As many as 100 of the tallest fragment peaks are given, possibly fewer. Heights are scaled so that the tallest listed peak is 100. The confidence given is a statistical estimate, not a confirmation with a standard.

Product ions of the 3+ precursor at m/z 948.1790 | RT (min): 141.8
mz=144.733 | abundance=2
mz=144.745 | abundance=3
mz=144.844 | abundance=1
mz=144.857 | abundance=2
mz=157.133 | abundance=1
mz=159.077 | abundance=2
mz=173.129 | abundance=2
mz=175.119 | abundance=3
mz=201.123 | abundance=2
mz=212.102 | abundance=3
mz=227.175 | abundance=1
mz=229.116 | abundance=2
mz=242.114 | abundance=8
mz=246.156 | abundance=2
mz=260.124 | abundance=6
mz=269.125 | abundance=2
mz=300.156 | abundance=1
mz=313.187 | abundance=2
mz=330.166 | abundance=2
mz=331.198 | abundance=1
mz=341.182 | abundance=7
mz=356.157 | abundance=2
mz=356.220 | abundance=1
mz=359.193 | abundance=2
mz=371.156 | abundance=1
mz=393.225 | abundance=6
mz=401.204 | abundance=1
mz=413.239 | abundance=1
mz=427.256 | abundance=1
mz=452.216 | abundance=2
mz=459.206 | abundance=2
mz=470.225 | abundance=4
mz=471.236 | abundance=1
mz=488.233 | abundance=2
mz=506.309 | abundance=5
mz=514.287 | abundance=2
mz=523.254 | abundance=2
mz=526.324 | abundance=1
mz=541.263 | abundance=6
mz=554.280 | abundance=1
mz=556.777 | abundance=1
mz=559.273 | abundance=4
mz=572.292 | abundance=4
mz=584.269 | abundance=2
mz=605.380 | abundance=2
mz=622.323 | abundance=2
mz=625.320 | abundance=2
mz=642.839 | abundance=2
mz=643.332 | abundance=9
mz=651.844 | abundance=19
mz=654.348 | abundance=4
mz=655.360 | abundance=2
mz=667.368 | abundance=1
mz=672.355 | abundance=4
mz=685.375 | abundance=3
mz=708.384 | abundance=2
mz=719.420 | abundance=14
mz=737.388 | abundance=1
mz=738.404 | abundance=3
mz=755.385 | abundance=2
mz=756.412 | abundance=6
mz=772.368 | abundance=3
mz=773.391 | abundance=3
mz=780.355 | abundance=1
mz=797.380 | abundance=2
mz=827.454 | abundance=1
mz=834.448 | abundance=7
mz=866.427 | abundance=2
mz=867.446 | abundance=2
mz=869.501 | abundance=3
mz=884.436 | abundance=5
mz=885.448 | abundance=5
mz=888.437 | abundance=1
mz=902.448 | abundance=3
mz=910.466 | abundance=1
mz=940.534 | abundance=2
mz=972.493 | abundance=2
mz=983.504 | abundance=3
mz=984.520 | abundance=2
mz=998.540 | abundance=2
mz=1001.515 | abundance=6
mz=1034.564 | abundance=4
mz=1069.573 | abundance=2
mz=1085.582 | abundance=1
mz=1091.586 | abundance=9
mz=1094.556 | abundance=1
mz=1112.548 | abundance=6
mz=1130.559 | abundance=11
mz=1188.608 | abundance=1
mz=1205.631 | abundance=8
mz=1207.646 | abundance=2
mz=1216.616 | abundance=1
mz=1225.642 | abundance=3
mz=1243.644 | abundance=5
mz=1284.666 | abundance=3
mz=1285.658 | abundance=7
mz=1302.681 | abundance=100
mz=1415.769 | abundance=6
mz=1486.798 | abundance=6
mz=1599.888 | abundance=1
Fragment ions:
y1 175.119
y2 246.156
y3 393.225
y4 506.309
y5 605.380
y6 719.420
y7 834.448
y9 1034.564
y10 1091.586
y11 1205.631
y12 1302.681
y12^2+ 651.844
y13 1415.769
y13^2+ 708.384
y14 1486.798
y15 1599.888
b2 159.077
b3 260.124
b4 359.193
b5 488.233
b6 559.273
b7 672.355
b9 902.448
b10 1001.515
b11 1130.559
b12 1243.644
y11-NH3 1188.608
y12-H2O 1284.666
y12-NH3 1285.658
y12-H2O^2+ 642.839
y12-NH3^2+ 643.332
b3-H2O 242.114
b4-H2O 341.182
b5-H2O 470.225
b6-H2O 541.263
b7-H2O 654.348
b9-H2O 884.436
b10-H2O 983.504
b11-H2O 1112.548
b12-H2O 1225.642
a4 331.198
int. TV-CO 173.129
int. TV 201.123
int. PN 212.102
int. LI 227.175
int. PNG 269.125
int. VEA 300.156
int. TVE 330.166
int. PNGS 356.157
int. ELI 356.220
int. ATVE 401.204
int. VEAI 413.239
int. ELIA 427.256
int. TEVE 459.206
int. PNGSLD 584.269
Suggested sequence: SATVEAITEVELIAIPNGSLDNVIFAR (confidence 99%)
PTMs: none
Formula: C126H208N32O42
Error: +1.0 ppm
Intensity explained: 78%
Backbone bonds with an ion: 23 of 26
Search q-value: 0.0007
Source protein: Transcriptional regulator (B9G79_02165, A0A1Z3N4Q6)
Organism: Bdellovibrio bacteriovorus
Measured neutral mass: 2841.515 Da
Residues the ladder does not order: S1-A2, T8-E9, S19-L20

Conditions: Conditions of this sample: organism: Bdellovibrio bacteriovorus; material: cells; extract: whole cell extract; method: Q Exactive, HCD, 120 min gradient. Digestion of the proteins employed trypsin. Fragment ions were generated by HCD.